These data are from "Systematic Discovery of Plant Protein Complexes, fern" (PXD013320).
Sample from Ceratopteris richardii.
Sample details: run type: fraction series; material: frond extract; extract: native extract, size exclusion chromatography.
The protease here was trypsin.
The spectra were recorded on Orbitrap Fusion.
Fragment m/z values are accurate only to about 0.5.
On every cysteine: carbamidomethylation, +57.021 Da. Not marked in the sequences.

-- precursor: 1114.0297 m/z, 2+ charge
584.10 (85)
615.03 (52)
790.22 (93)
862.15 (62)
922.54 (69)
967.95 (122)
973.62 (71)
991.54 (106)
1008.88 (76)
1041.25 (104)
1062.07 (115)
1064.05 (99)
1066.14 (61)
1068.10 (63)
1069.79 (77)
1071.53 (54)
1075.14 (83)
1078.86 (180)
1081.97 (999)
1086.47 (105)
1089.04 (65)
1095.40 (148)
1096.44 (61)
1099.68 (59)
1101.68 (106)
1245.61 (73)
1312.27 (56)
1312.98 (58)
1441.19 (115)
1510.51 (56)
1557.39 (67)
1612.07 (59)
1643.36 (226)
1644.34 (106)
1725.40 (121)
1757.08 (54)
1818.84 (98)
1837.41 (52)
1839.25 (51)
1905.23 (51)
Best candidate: KVVGSISDEQNM(ox)QYENEIK, highly likely, 90%
PTMs: oxidation on M12; Precursor error: -1.2 ppm; Intensity explained: 15%; Bonds covered: 3 of 18; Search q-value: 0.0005; Protein match: MACPF domain-containing protein (KP509_30G052000, A0A8T2R471); Residues: 234-252
Fragment ions:
1643.36,y13
1441.19,y11
1644.34,y13 13C
584.10,b6
1312.27,y10
615.03,y5-NH3